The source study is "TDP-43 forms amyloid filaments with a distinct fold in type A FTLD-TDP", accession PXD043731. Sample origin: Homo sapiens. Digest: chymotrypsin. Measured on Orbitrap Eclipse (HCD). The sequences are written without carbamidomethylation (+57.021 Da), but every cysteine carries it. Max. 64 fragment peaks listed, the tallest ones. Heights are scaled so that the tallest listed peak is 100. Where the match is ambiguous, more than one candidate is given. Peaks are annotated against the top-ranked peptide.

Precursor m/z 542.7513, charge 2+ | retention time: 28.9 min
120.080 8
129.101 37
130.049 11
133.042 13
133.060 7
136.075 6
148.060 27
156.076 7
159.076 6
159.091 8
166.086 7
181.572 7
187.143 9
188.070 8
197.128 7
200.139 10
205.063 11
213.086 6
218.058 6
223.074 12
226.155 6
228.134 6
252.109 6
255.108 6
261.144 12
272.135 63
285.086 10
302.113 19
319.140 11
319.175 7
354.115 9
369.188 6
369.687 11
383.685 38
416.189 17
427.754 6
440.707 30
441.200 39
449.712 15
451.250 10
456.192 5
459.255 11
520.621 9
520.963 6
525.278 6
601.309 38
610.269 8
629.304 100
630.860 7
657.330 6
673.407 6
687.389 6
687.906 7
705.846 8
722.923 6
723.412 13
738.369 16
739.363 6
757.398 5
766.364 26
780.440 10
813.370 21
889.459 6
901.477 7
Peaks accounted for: y2+ = 319.140, y6+ = 813.370, b2+ = 272.135, b3+ = 369.188, b5+ = 629.304, b6+ = 766.364, b6++ = 383.685, b7++ = 440.707, y2-NH3+ = 302.113, b2-NH3+ = 255.108, a5+ = 601.309, a6+ = 738.369, immonium Y = 136.075, immonium W = 159.091
Peptide candidates:
* RDPPYHNW, 0.99
Modifications: none
Elemental formula: C50H65N15O13
Calculated mass: 1083.4886 Da
Precursor mass error: -0.5 ppm
Intensity explained: 44%
Protein match: cGMP-dependent 3',5'-cyclic phosphodiesterase (PDE2A, O00408)
Protein positions: 651-658
Protein's organism: Homo sapiens